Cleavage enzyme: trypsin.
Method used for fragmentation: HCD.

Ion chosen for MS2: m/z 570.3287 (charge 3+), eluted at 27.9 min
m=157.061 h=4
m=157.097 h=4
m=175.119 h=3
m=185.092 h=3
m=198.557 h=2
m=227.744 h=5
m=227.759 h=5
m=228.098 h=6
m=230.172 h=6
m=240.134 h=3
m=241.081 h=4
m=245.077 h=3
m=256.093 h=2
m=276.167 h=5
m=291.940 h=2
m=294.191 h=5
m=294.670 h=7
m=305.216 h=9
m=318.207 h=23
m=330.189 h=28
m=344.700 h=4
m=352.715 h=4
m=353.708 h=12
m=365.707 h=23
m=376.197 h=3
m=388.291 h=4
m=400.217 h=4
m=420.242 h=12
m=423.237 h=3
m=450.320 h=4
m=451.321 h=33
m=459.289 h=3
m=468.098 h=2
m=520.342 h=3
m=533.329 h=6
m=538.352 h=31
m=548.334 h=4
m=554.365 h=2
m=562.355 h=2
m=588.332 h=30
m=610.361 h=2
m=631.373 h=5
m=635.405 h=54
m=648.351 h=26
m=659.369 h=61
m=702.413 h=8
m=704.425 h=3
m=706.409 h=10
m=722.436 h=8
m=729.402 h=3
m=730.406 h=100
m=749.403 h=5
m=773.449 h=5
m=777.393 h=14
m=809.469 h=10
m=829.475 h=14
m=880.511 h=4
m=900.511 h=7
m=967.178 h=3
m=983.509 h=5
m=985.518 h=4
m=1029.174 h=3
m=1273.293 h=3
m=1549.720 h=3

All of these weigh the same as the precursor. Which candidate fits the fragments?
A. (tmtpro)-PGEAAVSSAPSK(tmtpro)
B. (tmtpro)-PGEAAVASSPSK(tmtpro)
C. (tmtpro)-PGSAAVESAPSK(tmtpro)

Choice B ((tmtpro)-PGEAAVASSPSK(tmtpro)). Series b and y, matched ions: 10 for A, 13 for B and 5 for C.

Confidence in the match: 0.99
Assignments:
  730.41 b5
  659.37 b4
  635.41 y3
  451.32 y1
  538.35 y2
  588.33 b3
  318.21 y3^2
  829.48 b6
  809.47 y5
  305.22 intact tag
  722.44 y4
  702.41 a5
  900.51 b7
  631.37 a4
  157.10 int. SP-CO
  352.72 y4-H2O^2
  880.51 y6
  185.09 int. SP
  520.34 y2-H2O
  704.43 y4-H2O
  459.29 b2